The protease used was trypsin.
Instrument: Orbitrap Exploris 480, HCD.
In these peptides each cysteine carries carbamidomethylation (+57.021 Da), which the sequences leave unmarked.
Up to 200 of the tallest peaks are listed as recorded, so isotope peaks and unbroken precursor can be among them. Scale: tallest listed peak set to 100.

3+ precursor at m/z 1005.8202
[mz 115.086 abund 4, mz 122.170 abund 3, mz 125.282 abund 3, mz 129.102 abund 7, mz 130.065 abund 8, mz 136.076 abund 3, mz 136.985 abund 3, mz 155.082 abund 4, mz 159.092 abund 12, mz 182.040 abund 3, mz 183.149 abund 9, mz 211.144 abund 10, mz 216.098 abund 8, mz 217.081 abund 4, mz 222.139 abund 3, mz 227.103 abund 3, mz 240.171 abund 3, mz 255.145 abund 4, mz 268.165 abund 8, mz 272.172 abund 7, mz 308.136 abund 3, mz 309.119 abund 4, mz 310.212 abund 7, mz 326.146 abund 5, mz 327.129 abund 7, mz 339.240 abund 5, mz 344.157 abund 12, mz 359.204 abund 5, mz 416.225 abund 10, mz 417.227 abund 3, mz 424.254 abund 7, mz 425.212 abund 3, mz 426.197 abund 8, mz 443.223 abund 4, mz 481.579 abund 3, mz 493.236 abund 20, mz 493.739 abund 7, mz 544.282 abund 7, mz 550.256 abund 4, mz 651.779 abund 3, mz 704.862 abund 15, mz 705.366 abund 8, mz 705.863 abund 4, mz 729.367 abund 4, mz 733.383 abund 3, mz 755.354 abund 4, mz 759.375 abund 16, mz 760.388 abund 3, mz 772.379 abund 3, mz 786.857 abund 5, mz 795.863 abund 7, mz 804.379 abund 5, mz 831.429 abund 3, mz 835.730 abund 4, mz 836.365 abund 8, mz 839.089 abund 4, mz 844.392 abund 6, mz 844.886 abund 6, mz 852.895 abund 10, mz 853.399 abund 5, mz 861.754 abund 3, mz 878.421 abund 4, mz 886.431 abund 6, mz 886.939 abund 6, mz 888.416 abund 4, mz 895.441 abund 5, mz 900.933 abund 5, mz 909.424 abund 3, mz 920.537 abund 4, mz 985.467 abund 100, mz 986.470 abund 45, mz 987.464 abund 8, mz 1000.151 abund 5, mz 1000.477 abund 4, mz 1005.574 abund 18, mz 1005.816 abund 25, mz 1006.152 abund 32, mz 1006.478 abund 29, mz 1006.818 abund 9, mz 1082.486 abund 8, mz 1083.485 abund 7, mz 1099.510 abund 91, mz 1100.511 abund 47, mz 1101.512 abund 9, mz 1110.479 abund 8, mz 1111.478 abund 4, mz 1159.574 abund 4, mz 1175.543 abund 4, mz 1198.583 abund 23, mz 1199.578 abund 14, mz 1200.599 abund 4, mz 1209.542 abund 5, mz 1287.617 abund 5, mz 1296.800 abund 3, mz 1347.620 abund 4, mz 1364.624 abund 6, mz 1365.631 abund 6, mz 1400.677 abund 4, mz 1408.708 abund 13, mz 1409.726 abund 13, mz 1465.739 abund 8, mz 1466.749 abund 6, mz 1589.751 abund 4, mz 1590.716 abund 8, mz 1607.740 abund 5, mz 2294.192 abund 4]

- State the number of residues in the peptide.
  The peptide is 27 residues long.

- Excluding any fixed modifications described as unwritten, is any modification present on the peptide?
  Yes, record deamidation on N12.

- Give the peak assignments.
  {"272.172": "y2 +PR", "359.204": "y3 +S", "416.225": "y4 +G", "544.282": "y5 +Q", "759.375": "y7 +SQ", "888.416": "y8 +E", "985.467": "y9 +P", "493.236": "y9++", "1099.510": "y10 +N", "550.256": "y10++", "1198.583": "y11 +V", "1408.708": "y13 +PL", "704.862": "y13++", "1465.739": "y14 +G", "733.383": "y14++", "1400.677": "y25++", "216.098": "b2 +QS", "344.157": "b3 +Q", "443.223": "b4 +V", "772.379": "b7 +SEL", "1364.624": "b12", "1607.740": "b14 +WG", "804.379": "b14++", "852.895": "b15++ +P", "909.424": "b16++ +L", "255.145": "y2-NH3", "1082.486": "y10-NH3", "326.146": "b3-H2O", "327.129": "b3-NH3", "425.212": "b4-H2O", "426.197": "b4-NH3", "755.354": "b7-NH3", "1175.543": "b10-NH3", "1347.620": "b12-NH3", "1590.716": "b14-NH3", "795.863": "b14-NH3++", "844.392": "b15-NH3++", "900.933": "b16-NH3++", "1000.151": "parent-NH3+++", "1005.816": "parent+++", "155.082": "int GP", "183.149": "int PL-CO", "211.144": "int PL", "217.081": "int SE", "227.103": "int PE", "268.165": "int GPL", "310.212": "int PLV", "424.254": "int PLVN", "136.076": "imm. Y", "159.092": "imm. W", "417.227": "y4 13C", "493.739": "y9++ 13C", "705.366": "y13++ 13C", "705.863": "y13++ 13C2", "853.399": "b15++ 13C", "986.470": "y9 13C", "1000.477": "parent-NH3+++ 13C", "1006.152": "parent+++ 13C", "1006.478": "parent+++ 13C2", "1006.818": "parent+++ 13C3", "1083.485": "y10-NH3 13C", "1100.511": "y10 13C", "1101.512": "y10 13C2", "1199.578": "y11 13C", "1365.631": "b12 13C", "1466.749": "y14 13C"}

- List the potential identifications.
  QSQVSELKYEGN(deam)WGPLVNPESQQGSPR, probability 90%

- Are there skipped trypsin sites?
  After K8; 1 in total.

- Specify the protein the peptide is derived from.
  Glycinin G4 (GY4, P02858, Glycine max), residues 533 to 559.